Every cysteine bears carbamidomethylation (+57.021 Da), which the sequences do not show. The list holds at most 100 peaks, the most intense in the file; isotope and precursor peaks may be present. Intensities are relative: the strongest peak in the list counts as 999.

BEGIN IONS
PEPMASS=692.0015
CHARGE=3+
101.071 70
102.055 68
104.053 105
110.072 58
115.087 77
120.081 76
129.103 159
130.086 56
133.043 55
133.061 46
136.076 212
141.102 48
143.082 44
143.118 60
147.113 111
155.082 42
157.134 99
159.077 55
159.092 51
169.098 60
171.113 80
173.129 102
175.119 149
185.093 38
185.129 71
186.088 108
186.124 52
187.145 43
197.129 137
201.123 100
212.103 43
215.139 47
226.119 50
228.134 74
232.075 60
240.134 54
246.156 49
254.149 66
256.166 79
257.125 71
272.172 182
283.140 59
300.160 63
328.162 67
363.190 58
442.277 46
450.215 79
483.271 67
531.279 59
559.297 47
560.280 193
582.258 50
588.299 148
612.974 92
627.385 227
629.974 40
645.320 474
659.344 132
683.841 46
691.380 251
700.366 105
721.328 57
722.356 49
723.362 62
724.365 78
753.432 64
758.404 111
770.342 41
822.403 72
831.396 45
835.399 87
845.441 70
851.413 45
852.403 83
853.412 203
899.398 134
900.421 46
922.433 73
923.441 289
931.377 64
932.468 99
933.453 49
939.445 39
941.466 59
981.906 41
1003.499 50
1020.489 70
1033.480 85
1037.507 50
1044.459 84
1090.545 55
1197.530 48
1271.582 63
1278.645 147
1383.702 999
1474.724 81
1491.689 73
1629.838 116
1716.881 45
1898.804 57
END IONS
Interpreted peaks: 147.113: y1 | 363.190: y3 | 531.279: y5 | 588.299: y6 | 645.320: y7 | 758.404: y8 | 845.441: y9 | 932.468: y10 | 1003.499: y11 | 1090.545: y12 | 1474.724: y16 | 186.088: b3 | 257.125: b4 | 328.162: b5 | 853.412: b11 | 129.103: y1-H2O | 130.086: y1-NH3 | 582.258: b8-H2O | 835.399: b11-H2O | 212.103: internal-GGP | 226.119: internal-GPA | 228.134: internal-LGG | 254.149: internal-PGV | 283.140: internal-GQP | 101.071: immonium Q | 102.055: immonium E | 104.053: immonium M
What it could be:
#1 GGAAASGQPGVMSASSLGGPASEK [0.99]
Elemental formula: C84H140N26O33S | Calculated monoisotopic mass: 2072.9797 Da | Cleavages seen: 15 of 23 | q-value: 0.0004 | From protein: Uncharacterized protein (Tb09.160.1310, Q38FQ5) | Residues: 518-541 | Precursor neutral mass: 2072.983 Da

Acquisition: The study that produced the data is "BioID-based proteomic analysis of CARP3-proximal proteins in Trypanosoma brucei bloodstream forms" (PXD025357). Organism(s): Trypanosoma brucei. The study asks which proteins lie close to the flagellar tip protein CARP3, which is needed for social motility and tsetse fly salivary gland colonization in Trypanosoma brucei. The sample: material: cells; time: bloodstream form. The proteins had been digested by trypsin. Instrument = Q Exactive. The software merged each recognised isotope cluster into one peak at charge 1.